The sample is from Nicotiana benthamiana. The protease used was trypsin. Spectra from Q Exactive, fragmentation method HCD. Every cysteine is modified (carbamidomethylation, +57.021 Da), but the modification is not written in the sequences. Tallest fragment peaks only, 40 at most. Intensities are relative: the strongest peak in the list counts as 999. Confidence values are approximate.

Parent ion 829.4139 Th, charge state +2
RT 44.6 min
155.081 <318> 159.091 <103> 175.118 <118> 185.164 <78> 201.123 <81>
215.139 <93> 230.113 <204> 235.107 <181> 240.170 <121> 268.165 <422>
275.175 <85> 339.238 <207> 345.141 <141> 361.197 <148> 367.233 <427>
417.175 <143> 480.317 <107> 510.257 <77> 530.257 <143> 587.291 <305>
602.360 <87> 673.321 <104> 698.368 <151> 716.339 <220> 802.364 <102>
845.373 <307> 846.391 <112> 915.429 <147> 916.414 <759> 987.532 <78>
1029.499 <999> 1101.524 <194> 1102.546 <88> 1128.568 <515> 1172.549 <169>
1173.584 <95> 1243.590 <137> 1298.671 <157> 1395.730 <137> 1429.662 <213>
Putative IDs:
  DFPGLVIAEEPEWR: 0.99
Monoisotopic mass: 1656.8148 Da | Intensity explained: 68% | Cleavages seen: 11 of 13 | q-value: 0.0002 | Measured neutral mass: 1656.813 Da
Labelled peaks:
155.08 internal-PG
159.09 imm(W)
175.12 y1
235.11 a2
268.17 internal-PGL
361.20 y2
367.23 internal-PGLV
417.18 b4
480.32 internal-PGLVI
530.26 b5
587.29 y4
698.37 y12++
716.34 y5
845.37 y6
916.41 y7
1029.50 y8
1128.57 y9
1298.67 y11
1395.73 y12